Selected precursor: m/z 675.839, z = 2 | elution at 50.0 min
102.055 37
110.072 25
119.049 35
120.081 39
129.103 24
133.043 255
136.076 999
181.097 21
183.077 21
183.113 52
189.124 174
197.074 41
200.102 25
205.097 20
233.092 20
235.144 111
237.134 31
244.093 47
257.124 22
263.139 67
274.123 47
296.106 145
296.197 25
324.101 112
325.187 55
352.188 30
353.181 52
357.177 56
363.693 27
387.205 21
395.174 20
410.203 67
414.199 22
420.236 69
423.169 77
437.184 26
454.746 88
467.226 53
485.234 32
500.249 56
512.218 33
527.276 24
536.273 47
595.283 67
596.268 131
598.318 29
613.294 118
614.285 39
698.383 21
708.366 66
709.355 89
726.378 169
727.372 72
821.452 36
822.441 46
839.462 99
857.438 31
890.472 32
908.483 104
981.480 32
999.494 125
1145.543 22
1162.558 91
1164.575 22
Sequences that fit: {"QAGLGGEIIC(cam)YVA": "85%", "QAGLGGEILC(cam)YVA": "10%"}
The sequence fits with Ile and with Leu.
Modified residues: carbamidomethylation on C10; Calculated monoisotopic mass: 1349.6649 Da; Measured neutral mass: 1349.663 Da; Order not shown by the fragments: Q1-A2, G5-E7, V12-A13
Interpreted peaks under the best match:
* 102.06 = imm E
* 133.04 = imm C(cam)
* 136.08 = imm Y
* 183.08 = b2-NH3
* 189.12 = y2
* 200.10 = b2
* 235.14 = internal YV-CO
* 244.09 = internal GGE
* 257.12 = b3
* 263.14 = internal YV
* 274.12 = internal IC(cam)
* 296.11 = internal C(cam)Y-CO
* 324.10 = internal C(cam)Y
* 352.19 = y3
* 353.18 = b4-NH3
* 357.18 = internal LGGE
* 387.21 = internal IIC(cam)
* 410.20 = b5-NH3
* 423.17 = internal C(cam)YV
* 437.18 = internal IC(cam)Y
* 467.23 = b6-NH3
* 512.22 = y4
* 595.28 = b7-H2O
* 596.27 = b7-NH3
* 613.29 = b7
* 698.38 = a8
* 708.37 = b8-H2O
* 709.36 = b8-NH3
* 726.38 = b8
* 821.45 = b9-H2O
* 822.44 = b9-NH3
* 839.46 = b9
* 981.48 = y9
* 999.49 = b10
* 1162.56 = b11

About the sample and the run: Experimental condition: method: data-dependent acquisition. The proteins underwent trypsin digestion. Fragmentation mode: HCD.